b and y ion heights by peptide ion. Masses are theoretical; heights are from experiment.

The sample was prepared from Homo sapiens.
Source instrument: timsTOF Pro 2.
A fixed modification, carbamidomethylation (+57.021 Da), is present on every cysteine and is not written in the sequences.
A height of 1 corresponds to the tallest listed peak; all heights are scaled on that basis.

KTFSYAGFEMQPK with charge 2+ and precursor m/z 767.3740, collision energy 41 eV
244.166|0.40 <y2>; 372.224|0.91 <y3>; 464.250|0.46 <b4>; 503.265|0.63 <y4>; 627.314|0.48 <b5>; 698.351|1.00 <b6>
755.372|0.63 <b7>; 779.376|0.69 <y6>; 836.397|0.71 <y7>; 902.441|0.15 <b8>; 907.434|0.34 <y8>; 1031.483|0.16 <b9>
1070.498|0.64 <y9>; 1157.530|0.26 <y10>; 1162.524|0.45 <b10>; 1290.582|0.18 <b11>; 1304.598|0.29 <y11>; 1405.646|0.15 <y12>

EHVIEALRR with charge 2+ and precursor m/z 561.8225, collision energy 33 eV
267.109|0.86 <b2>; 331.220|1.00 <y2>; 366.177|0.46 <b3>; 479.261|0.83 <b4>; 515.341|0.27 <y4>; 644.384|0.92 <y5>
679.341|0.71 <b6>; 757.468|0.90 <y6>; 856.536|0.64 <y7>; 948.526|0.78 <b8>; 993.595|0.42 <y8>

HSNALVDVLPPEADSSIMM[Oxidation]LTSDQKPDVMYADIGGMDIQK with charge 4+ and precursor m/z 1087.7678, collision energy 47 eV
418.717|0.97 <b8++>; 524.261|1.00 <y10++>; 691.344|0.99 <y6>; 737.358|0.78 <b7>; 748.366|0.97 <y7>; 836.426|0.76 <b8>
949.510|0.50 <b9>; 1012.477|0.70 <y18++>; 1046.563|0.85 <b10>; 1047.514|0.68 <y10>; 1163.059|0.50 <y21++>; 1220.572|0.71 <b23++>
1445.671|0.74 <y26++>; 1651.750|0.50 <y30++>; 1652.766|0.51 <y15>

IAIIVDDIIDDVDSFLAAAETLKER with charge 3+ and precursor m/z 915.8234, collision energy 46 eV
459.256|0.71 <y8++>; 775.415|0.74 <y14++>; 890.442|0.71 <y16++>; 917.505|0.71 <y8>; 988.542|0.93 <y9>; 1118.553|1.00 <y20++>
1168.087|0.92 <y21++>

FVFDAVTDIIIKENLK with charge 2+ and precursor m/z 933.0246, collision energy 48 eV
509.239|0.49 <b4>; 580.277|1.00 <b5>; 631.377|0.95 <y5>; 679.345|0.68 <b6>; 744.461|0.65 <y6>

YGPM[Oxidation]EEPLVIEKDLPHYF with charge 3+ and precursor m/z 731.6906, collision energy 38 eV
329.150|0.40 <y2>; 563.261|0.88 <y4>; 594.223|1.00 <b5>; 630.835|0.78 <y10++>; 676.345|0.28 <y5>; 723.265|0.67 <b6>
791.372|0.29 <y6>; 800.424|0.38 <y13++>; 815.905|0.57 <b14++>; 932.961|0.75 <b16++>; 933.402|0.49 <b8>; 1032.471|0.09 <b9>
1048.510|0.14 <y8>; 1145.555|0.56 <b10>; 1161.594|0.82 <y9>

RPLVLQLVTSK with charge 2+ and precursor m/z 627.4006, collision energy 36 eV
466.314|0.74 <b4>; 707.456|1.00 <b6>; 820.540|0.62 <b7>; 919.609|0.13 <b8>; 1097.693|0.13 <y10>; 1107.688|0.61 <b10>